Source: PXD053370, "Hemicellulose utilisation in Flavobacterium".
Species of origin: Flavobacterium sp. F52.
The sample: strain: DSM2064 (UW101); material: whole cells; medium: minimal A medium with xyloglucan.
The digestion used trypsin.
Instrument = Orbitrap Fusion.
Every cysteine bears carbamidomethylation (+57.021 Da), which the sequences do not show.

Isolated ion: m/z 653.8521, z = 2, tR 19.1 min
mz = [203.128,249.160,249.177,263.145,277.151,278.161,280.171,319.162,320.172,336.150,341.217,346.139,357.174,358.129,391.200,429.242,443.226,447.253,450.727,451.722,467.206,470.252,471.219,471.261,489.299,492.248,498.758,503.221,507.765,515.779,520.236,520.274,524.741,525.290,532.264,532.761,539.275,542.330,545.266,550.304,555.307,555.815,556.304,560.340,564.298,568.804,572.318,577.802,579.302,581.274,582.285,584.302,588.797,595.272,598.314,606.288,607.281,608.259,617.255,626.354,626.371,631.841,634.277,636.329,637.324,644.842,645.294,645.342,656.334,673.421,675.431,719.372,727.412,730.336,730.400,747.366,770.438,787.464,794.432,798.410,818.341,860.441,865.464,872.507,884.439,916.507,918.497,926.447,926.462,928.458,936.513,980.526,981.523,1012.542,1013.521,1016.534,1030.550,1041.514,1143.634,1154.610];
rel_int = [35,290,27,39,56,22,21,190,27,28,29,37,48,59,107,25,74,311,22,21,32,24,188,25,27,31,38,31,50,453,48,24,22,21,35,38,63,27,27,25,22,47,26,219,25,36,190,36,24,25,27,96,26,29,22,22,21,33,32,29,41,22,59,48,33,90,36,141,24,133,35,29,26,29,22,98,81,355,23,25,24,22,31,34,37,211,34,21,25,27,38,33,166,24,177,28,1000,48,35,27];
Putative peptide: YLNENLIKGDK
Confidence: 50%
Other contenders: YINENLIKGDK 50%
Mass alone cannot separate the I and L versions.
Identified fragments for the first candidate:
319.162: y3
447.253: y4
560.340: y5
673.421: y6
787.464: y7
916.507: y8
1030.550: y9
515.779: y9++
1143.634: y10
572.318: y10++
277.151: b2
391.200: b3
520.236: b4
634.277: b5
747.366: b6
860.441: b7
429.242: y4-H2O
542.330: y5-H2O
770.438: y7-NH3
1012.542: y9-H2O
1013.521: y9-NH3
503.221: b4-NH3
617.255: b5-NH3
730.336: b6-NH3
249.160: a2
606.288: a5
719.372: a6
644.842: parent-H2O++
645.342: parent-NH3++
341.217: int(NLI)
357.174: int(LNE)
471.219: int(LNEN)